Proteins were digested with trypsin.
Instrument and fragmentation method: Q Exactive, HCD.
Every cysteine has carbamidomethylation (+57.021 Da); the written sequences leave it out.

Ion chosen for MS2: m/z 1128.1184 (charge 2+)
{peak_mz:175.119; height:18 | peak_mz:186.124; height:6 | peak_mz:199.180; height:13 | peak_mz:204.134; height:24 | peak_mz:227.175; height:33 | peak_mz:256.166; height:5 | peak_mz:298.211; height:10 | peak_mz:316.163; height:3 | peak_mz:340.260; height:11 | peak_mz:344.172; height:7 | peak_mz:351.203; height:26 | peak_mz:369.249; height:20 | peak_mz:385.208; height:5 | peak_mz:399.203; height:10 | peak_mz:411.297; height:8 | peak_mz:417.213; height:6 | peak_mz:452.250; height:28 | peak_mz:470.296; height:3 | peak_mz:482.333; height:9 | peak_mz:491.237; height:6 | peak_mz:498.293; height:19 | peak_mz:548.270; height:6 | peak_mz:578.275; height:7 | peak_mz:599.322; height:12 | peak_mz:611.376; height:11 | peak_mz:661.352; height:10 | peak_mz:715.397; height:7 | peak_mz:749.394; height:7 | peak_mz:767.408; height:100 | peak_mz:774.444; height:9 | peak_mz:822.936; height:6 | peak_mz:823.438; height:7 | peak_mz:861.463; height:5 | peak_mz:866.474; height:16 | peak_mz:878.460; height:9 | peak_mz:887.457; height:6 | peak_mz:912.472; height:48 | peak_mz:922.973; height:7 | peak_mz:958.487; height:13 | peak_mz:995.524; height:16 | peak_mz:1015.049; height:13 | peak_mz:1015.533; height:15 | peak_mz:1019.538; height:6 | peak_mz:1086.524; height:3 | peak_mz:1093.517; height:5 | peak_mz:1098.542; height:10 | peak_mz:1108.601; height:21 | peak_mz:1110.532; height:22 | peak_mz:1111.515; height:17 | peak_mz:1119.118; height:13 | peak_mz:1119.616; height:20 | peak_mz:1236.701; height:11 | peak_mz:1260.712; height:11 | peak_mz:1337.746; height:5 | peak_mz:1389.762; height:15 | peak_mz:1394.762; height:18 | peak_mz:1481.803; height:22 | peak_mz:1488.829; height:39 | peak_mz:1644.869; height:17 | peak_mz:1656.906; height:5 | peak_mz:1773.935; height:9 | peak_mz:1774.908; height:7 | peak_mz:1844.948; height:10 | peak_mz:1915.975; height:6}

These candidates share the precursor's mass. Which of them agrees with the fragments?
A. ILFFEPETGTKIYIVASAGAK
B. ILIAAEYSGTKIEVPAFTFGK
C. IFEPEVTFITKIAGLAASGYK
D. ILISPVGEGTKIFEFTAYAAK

The peptide is ILIAAEYSGTKIEVPAFTFGK (B). b and y ions matched in the spectrum: 3 for A, 32 for B, 0 for C and 8 for D.

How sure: 0.99
Annotated peaks: 186.124 y2-H2O, 199.180 a2, 204.134 y2, 227.175 b2, 256.166 int. IAA, 298.211 int. LIA, 316.163 int. PAF, 340.260 b3, 351.203 y3, 369.249 int. LIAA, 385.208 int. IAAE, 411.297 b4, 417.213 int. PAFT, 452.250 y4, 470.296 int. KIEV, 482.333 b5, 599.322 y5, 611.376 b6, 749.394 y7-H2O, 767.408 y7, 774.444 b7, 822.936 y15^2, 823.438 y15^2 iso1, 861.463 b8, 866.474 y8, 878.460 y16-H2O^2, 887.457 y16^2, 922.973 y17^2, 958.487 y18^2, 995.524 y9, 1015.049 y19^2, 1019.538 b10, 1108.601 y10, 1119.118 precursor-H2O^2, 1119.616 precursor-NH3^2, 1236.701 y11, 1260.712 b12, 1337.746 y12, 1389.762 b13, 1394.762 y13, 1481.803 y14, 1488.829 b14, 1644.869 y15, 1656.906 b16, 1844.948 y17, 1915.975 y18